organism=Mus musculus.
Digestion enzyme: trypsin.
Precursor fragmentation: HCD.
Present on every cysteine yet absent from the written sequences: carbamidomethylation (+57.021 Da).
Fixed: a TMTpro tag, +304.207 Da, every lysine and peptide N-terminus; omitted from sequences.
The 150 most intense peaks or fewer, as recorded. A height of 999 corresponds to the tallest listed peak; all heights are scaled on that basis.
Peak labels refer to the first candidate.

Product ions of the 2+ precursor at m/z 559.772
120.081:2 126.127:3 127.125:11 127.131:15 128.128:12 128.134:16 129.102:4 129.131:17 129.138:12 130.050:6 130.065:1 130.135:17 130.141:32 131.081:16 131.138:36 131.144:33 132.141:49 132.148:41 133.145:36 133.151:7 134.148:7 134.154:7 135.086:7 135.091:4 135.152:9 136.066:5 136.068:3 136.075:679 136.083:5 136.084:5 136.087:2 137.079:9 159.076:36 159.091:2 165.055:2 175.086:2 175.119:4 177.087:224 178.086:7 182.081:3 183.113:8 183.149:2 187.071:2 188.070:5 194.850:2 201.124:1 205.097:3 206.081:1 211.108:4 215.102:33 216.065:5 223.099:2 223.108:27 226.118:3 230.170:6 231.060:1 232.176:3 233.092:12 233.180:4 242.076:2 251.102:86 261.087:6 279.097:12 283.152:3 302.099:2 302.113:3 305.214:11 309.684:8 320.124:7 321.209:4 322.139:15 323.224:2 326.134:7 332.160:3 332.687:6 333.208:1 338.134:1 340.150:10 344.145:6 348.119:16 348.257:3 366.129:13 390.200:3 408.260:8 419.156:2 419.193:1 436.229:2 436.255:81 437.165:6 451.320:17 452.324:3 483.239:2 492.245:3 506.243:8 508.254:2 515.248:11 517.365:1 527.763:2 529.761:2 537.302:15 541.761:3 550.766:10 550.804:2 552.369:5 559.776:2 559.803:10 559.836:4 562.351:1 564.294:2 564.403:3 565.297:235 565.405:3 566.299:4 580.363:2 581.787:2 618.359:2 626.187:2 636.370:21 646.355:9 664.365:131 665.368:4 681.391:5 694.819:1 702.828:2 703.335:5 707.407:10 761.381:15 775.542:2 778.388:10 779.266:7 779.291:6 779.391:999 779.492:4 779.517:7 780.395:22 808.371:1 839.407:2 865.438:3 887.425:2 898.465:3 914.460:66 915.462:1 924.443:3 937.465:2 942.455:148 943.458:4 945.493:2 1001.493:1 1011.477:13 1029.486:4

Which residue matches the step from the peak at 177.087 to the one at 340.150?
The gap amounts to 163.063; the matching residue is tyrosine (Y) at residue mass 163.063.

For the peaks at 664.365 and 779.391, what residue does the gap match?
With a residue mass of 115.027, aspartate (D) matches the gap of 115.026.

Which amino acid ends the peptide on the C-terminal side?
It is alanine (A).

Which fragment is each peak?
mz,ion
177.087,y2
340.150,y3
436.255,b1
565.297,b2
664.365,b3
779.391,b4
942.455,b5
1029.486,b6
159.076,y2-H2O
322.139,y3-H2O
437.165,y4-H2O
646.355,b3-H2O
761.381,b4-H2O
924.443,b5-H2O
1011.477,b6-H2O
408.260,a1
537.302,a2
636.370,a3
914.460,a5
1001.493,a6
550.766,prec-H2O++
215.102,internal VD
223.108,internal YS-CO
233.092,internal YS-H2O
251.102,internal YS
279.097,internal DY
326.134,internal EVD-H2O
344.145,internal EVD
348.119,internal DYS-H2O
366.129,internal DYS
136.075,imm Y
305.214,whole tag
126.127,reporter
127.125,reporter
127.131,reporter
128.128,reporter
128.134,reporter
129.131,reporter
129.138,reporter
130.135,reporter
130.141,reporter
131.138,reporter
131.144,reporter
132.141,reporter
132.148,reporter
133.145,reporter
133.151,reporter
134.148,reporter
134.154,reporter
135.152,reporter
566.299,b2 M+1
665.368,b3 M+1
780.395,b4 M+1
915.462,a5 M+1
943.458,b5 M+1

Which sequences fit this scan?
MEVDYSA
Probability correct: 98%

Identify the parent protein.
26S proteasome non-ATPase regulatory subunit 12 (Psmd12, Q9D8W5), residues 16 to 22.

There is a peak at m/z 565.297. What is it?
m/z 565.297 is assigned as b2, that is, the first 2 residues (ME), charge 1+.

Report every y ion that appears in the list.
y2 and y3.